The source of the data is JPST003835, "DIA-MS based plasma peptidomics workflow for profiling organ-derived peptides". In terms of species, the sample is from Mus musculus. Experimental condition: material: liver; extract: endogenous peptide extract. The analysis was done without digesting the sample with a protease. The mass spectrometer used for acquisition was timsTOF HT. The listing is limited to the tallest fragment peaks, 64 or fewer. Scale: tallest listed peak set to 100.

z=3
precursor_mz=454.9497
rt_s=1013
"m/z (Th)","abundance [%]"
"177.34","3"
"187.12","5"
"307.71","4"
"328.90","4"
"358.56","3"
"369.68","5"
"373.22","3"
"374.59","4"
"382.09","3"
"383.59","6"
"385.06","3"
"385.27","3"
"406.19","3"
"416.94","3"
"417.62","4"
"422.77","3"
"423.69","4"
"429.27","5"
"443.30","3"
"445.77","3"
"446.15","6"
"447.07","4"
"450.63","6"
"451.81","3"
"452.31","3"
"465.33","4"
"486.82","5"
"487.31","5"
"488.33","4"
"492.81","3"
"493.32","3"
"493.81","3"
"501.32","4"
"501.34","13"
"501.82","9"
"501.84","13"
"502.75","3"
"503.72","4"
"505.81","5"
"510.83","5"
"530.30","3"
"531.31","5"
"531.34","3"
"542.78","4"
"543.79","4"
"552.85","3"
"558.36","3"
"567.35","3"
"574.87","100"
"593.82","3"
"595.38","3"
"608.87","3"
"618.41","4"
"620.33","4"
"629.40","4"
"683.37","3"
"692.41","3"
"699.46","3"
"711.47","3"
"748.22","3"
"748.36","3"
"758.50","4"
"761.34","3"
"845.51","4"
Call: DVFVRKVKMLK - 0.99
Modifications: none
Molecular formula: C63H111N17O14S
Calculated mass: 1361.8217 Da
Precursor mass error: +4.1 ppm
Share of listed intensity explained: 42%
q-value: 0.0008
Protein match: Small ribosomal subunit protein eS1 (Rps3a, P97351)
Protein positions: 209-219
Order not fixed by the main ion series: D1-V2, R5-K6, K8-L10
Explained peaks: 373.22 (b6++), 422.77 (b7++), 443.30 (y7-NH3++), 451.81 (y7++), 487.31 (int(KVKM)), 501.34 (y8++), 501.84 (y8++ isotope), 574.87 (y9++), 608.87 (b10++), 618.41 (y5)